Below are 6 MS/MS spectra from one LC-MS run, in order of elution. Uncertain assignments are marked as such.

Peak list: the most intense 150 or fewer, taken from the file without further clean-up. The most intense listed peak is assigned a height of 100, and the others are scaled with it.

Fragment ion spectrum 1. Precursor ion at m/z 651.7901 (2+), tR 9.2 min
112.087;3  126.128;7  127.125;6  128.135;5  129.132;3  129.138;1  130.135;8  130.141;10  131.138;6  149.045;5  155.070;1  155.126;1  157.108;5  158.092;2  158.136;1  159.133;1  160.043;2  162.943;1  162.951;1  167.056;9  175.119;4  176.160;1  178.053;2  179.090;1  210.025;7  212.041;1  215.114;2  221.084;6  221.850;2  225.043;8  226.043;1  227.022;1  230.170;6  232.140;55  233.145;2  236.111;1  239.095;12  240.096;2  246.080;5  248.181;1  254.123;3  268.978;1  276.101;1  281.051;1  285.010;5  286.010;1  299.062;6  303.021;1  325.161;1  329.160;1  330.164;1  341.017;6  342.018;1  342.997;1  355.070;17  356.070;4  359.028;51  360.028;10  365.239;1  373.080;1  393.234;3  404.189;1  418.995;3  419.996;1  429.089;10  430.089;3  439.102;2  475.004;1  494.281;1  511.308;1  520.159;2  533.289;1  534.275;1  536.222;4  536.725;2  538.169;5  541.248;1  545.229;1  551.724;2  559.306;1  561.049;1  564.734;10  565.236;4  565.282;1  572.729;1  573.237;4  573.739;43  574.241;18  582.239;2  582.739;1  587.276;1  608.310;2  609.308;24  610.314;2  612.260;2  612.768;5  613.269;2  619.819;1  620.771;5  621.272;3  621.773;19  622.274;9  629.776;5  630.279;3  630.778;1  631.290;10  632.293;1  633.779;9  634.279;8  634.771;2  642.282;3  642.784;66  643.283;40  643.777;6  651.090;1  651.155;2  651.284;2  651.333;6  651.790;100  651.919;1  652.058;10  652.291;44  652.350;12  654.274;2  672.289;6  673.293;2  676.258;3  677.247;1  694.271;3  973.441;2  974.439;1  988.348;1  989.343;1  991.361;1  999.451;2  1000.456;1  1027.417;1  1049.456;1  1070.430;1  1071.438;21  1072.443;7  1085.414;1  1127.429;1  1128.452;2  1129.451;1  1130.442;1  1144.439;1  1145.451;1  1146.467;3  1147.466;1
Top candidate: (tmt)-YTDMHGDGR plus a sodium ion in place of a proton (+21.982 Da), site not determined
Conf.: 90%
Fragment assignments: Imm-R-NH3 112.087 | reporter ion 126.128 | reporter ion 127.125 | reporter ion 128.135 | reporter ion 129.132 | reporter ion 129.138 | reporter ion 130.135 | reporter ion 130.141 | reporter ion 131.138 | y1-H2O 157.108 | y1-NH3 158.092 | y1 175.119 | y2-NH3 215.114 | whole tag 230.170 | y2 232.140 | y2 isotope 233.145 | y3-H2O 329.160 | a1 365.239 | b1 393.234 | y4 404.189 | b2 494.281 | b7++ 536.222 | b7++ isotope 536.725 | y5 541.248 | b8++ 564.734 | b8++ isotope 565.236 | b3 631.290 | b3 isotope 632.293 | p-H2O++ 642.784 | p-H2O++ isotope 643.283 | p++ 651.790 | p++ isotope 652.291 | y6-H2O 654.274 | y6 672.289 | y6 isotope 673.293 | b7 1071.438 | b7 isotope 1072.443 | b8 1128.452 | b8 isotope 1129.451

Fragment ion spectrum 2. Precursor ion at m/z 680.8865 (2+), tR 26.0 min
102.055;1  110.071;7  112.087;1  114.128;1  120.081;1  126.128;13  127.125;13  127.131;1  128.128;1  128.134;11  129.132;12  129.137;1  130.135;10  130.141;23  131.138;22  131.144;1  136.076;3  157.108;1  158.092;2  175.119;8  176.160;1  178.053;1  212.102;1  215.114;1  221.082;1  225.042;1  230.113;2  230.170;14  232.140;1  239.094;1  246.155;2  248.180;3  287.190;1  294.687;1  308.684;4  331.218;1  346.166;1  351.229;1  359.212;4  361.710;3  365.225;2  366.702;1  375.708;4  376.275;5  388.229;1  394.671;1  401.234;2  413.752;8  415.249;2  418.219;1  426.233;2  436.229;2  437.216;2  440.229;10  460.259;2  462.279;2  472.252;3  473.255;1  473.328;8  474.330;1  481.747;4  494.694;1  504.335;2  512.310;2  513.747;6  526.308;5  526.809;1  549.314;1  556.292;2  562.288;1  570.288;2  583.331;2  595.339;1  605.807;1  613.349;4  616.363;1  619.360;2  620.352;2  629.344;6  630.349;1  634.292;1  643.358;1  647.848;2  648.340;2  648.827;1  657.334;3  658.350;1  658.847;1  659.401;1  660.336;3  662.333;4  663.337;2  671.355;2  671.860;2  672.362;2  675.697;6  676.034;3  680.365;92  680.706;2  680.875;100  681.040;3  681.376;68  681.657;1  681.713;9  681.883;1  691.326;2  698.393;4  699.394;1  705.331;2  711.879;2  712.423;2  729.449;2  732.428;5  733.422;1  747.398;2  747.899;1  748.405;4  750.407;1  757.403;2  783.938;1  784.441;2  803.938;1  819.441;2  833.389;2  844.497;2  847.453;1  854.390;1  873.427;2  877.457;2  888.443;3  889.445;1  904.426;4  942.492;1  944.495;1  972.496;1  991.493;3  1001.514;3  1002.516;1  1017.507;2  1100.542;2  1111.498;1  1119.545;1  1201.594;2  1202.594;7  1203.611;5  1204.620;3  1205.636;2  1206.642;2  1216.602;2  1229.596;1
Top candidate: (tmt)-GNLDGAMPK(tmt)
Conf.: 80%
Also possible: anything else (confidence 20%)
Fragment assignments: reporter ion 126.128 | reporter ion 127.125 | reporter ion 127.131 | reporter ion 128.128 | reporter ion 128.134 | reporter ion 129.132 | reporter ion 129.137 | reporter ion 130.135 | reporter ion 130.141 | reporter ion 131.138 | reporter ion 131.144 | whole tag 230.170 | b1 287.190 | y1 376.275 | b2 401.234 | y2 473.328 | y2 isotope 474.330 | b4 629.344 | b4 isotope 630.349 | y5 732.428 | b6 757.403 | y6 847.453 | b7 888.443 | b7 isotope 889.445

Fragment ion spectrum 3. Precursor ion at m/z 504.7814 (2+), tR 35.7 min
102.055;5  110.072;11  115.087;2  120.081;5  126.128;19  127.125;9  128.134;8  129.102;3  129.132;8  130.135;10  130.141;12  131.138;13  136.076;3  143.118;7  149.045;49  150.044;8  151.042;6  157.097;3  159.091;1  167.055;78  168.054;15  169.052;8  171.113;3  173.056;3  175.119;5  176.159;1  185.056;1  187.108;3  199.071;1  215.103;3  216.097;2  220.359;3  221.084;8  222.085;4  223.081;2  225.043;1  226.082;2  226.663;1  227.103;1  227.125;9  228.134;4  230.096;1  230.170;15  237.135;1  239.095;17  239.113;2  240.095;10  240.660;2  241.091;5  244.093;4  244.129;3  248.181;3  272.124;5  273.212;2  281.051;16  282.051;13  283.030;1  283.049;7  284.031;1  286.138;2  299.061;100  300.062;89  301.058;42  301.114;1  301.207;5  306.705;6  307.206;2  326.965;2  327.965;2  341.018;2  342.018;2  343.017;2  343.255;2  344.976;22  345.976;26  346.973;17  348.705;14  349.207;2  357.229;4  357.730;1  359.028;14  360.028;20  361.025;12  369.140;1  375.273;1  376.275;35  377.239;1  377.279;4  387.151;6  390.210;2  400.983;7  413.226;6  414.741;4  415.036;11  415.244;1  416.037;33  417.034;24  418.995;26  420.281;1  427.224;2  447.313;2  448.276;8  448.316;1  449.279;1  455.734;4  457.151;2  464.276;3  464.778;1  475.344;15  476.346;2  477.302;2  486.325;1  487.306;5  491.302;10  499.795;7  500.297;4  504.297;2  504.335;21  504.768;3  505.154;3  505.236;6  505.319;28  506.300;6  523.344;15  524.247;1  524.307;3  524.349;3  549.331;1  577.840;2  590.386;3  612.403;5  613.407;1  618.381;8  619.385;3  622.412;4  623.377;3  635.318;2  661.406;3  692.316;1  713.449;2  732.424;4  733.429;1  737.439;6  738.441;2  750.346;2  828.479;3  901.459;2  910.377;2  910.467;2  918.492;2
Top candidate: DGVDVFK(tmt)
Conf.: 70%
Also possible: anything else (confidence 30%)
Fragment assignments: Imm-F 120.081 | reporter ion 126.128 | reporter ion 127.125 | reporter ion 128.134 | reporter ion 129.132 | reporter ion 130.135 | reporter ion 130.141 | reporter ion 131.138 | b2 173.056 | whole tag 230.170 | a3 244.129 | b3 272.124 | b4-H2O 369.140 | y1 376.275 | y1 isotope 377.279 | b4 387.151 | y2 523.344 | y2 isotope 524.349 | y3 622.412 | y4 737.439 | y4 isotope 738.441

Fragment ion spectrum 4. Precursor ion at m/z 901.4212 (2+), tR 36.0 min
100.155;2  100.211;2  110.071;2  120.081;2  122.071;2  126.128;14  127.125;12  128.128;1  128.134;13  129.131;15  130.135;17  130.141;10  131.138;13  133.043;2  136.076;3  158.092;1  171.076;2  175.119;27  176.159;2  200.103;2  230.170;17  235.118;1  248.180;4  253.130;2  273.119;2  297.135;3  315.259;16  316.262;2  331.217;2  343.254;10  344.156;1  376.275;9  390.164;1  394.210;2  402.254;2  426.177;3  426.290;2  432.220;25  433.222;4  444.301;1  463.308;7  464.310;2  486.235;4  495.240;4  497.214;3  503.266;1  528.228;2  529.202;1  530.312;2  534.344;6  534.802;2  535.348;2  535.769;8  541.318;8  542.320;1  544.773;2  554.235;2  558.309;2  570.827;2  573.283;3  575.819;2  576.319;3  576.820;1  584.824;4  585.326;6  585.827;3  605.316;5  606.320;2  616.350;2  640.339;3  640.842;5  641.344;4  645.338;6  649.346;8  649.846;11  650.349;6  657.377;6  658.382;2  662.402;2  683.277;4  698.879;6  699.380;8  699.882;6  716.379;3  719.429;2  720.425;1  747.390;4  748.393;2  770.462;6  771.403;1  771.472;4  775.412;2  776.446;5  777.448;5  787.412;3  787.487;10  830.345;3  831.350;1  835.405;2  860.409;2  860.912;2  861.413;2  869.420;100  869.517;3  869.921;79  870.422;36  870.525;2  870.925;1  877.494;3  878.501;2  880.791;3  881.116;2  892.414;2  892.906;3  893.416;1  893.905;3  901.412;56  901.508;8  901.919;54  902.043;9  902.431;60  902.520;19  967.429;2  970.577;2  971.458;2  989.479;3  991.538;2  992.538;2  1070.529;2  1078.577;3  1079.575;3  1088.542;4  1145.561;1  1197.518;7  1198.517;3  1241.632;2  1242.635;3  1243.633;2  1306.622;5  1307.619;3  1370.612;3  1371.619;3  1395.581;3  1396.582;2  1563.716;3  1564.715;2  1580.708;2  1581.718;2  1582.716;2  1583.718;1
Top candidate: (tmt)-IM(ox)DTEFC(cam)IDAADR
Conf.: 50%
Also possible: anything else (confidence 50%)
Fragment assignments: Imm-F 120.081 | reporter ion 126.128 | reporter ion 127.125 | reporter ion 128.128 | reporter ion 128.134 | reporter ion 129.131 | reporter ion 130.135 | reporter ion 130.141 | reporter ion 131.138 | Imm-C(cam) 133.043 | y1-NH3 158.092 | y1 175.119 | whole tag 230.170 | y2-NH3 273.119 | a1 315.259 | a1 isotope 316.262 | b1 343.254 | y3-NH3 344.156 | b2-CH4SO 426.290 | y4 432.220 | y4 isotope 433.222 | b3-CH4SO 541.318 | b3-CH4SO isotope 542.320 | b3 605.316 | b3 isotope 606.320 | b5-CH4SO 771.403 | b5 835.405 | p-CH4SO++ 869.420 | p-CH4SO++ isotope 869.921 | p-CH4SO++ 2nd isotope 870.422 | p-CH4SO++ 3rd isotope 870.925 | p-H2O++ 892.414 | p-NH3++ 892.906 | p-NH3++ isotope 893.416 | p++ 901.412 | p++ isotope 901.919 | y8 967.429 | y10 1197.518 | y10 isotope 1198.517 | b9-CH4SO 1306.622 | b9-CH4SO isotope 1307.619 | b9 1370.612 | b9 isotope 1371.619 | y12-CH4SO 1395.581 | y12-CH4SO isotope 1396.582 | b12-CH4SO 1563.716 | b12-CH4SO isotope 1564.715

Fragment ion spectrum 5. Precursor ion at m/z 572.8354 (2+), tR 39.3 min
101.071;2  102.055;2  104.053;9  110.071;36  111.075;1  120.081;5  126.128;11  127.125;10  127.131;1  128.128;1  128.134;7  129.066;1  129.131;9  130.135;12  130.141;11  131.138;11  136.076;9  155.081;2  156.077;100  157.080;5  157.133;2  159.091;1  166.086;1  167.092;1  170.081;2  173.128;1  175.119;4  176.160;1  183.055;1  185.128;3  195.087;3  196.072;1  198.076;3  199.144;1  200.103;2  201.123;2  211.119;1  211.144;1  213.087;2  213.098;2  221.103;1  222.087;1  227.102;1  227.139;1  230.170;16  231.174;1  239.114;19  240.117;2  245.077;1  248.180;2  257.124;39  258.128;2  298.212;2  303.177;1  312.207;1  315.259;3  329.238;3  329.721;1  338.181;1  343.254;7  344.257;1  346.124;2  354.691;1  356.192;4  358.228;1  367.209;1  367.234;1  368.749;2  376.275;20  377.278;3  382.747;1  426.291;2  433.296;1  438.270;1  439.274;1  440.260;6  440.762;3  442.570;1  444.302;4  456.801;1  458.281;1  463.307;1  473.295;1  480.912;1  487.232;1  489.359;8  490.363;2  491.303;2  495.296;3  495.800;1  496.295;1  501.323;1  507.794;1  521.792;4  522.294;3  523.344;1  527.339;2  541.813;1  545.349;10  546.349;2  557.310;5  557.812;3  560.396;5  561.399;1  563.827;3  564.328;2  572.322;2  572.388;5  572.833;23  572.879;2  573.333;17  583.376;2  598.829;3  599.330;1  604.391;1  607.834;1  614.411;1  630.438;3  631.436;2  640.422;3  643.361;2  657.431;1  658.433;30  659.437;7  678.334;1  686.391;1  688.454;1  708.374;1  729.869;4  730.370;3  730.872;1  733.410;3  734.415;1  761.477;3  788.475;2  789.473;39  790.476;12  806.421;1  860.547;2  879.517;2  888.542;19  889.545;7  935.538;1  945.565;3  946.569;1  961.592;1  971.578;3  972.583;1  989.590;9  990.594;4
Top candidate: (tmt)-LTTLMVTH
Conf.: 99%
Molecular formula: C48[13C]4H90N11[15N]O14S
Precursor error: +3.3 ppm
Specificity: one end was not made by the enzyme
Fragment assignments: Imm-M 104.053 | Imm-H 110.071 | Imm-H isotope 111.075 | reporter ion 126.128 | reporter ion 127.125 | reporter ion 127.131 | reporter ion 128.128 | reporter ion 128.134 | reporter ion 129.131 | reporter ion 130.135 | reporter ion 130.141 | reporter ion 131.138 | y1 156.077 | y1 isotope 157.080 | int VT-CO 173.128 | int VT 201.123 | whole tag 230.170 | whole tag isotope 231.174 | y2-H2O 239.114 | y2-H2O isotope 240.117 | y2 257.124 | y2 isotope 258.128 | a1 315.259 | y3-H2O 338.181 | b1 343.254 | b1 isotope 344.257 | y3 356.192 | b2-H2O 426.291 | b2 444.302 | y4 487.232 | b3-H2O 527.339 | b3 545.349 | b3 isotope 546.349 | p-H2O++ 563.827 | p-H2O++ isotope 564.328 | p++ 572.833 | p++ isotope 573.333 | a4 630.438 | a4 isotope 631.436 | b4-H2O 640.422 | b4 658.433 | b4 isotope 659.437 | a5 761.477 | b5 789.473 | b5 isotope 790.476 | a6 860.547 | b6 888.542 | b6 isotope 889.545 | a7 961.592 | b7-H2O 971.578 | b7-H2O isotope 972.583 | b7 989.590 | b7 isotope 990.594

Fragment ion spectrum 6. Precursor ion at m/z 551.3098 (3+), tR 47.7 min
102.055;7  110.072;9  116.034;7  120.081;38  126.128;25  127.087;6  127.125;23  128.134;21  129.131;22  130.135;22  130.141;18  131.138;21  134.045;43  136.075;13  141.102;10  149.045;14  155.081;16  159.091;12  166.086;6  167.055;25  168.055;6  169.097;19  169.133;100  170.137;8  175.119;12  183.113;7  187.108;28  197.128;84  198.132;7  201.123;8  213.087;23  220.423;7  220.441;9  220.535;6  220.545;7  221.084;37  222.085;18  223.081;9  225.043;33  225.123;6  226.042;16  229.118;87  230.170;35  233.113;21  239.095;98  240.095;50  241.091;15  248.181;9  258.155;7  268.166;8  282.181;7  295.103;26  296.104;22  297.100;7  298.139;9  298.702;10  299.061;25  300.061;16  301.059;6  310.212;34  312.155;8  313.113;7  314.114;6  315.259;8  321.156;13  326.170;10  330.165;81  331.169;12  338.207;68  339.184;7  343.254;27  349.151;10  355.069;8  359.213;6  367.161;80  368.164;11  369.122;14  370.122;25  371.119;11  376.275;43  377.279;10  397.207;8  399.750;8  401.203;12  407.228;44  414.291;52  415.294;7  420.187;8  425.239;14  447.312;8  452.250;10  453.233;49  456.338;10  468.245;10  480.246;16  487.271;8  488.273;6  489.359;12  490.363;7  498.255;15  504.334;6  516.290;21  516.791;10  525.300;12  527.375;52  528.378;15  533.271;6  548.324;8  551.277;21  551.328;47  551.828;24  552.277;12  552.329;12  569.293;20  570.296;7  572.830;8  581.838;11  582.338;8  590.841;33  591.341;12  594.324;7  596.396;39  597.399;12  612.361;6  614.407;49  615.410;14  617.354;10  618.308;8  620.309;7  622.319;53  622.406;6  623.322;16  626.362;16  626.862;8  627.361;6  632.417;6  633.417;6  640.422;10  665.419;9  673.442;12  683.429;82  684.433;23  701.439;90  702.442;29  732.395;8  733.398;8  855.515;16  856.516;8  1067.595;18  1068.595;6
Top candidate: (tmt)-IAISSPGPDLAAPVD
Conf.: 99%
Molecular formula: C71[13C]4H123N16[15N]O24
Precursor error: +2.7 ppm
Specificity: one end was not made by the enzyme
Fragment assignments: y1-H2O 116.034 | reporter ion 126.128 | reporter ion 127.125 | reporter ion 128.134 | reporter ion 129.131 | reporter ion 130.135 | reporter ion 130.141 | reporter ion 131.138 | y1 134.045 | whole tag 230.170 | y2 233.113 | int APV 268.166 | y3-H2O 312.155 | a1 315.259 | int PDL 326.170 | y3 330.165 | y3 isotope 331.169 | b1 343.254 | int PGPD 367.161 | int PGPD isotope 368.164 | int PDLA 397.207 | y4 401.203 | b2 414.291 | b2 isotope 415.294 | int PDLAA 468.245 | int PGPDL 480.246 | b3 527.375 | b3 isotope 528.378 | b4-H2O 596.396 | b4-H2O isotope 597.399 | b4 614.407 | b4 isotope 615.410 | a5 673.442 | b5-H2O 683.429 | b5-H2O isotope 684.433 | b5 701.439 | b5 isotope 702.442 | b7 855.515 | b7 isotope 856.516 | b9 1067.595 | b9 isotope 1068.595

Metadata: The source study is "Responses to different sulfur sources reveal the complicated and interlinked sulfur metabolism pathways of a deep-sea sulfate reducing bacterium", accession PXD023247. Source organism: Oceanidesulfovibrio marinus. Sample details: run type: fraction series; strain: CS1; material: cells. Peptides were generated by digestion with trypsin. The measurements used Q Exactive Plus as the mass spectrometer and HCD for fragmentation.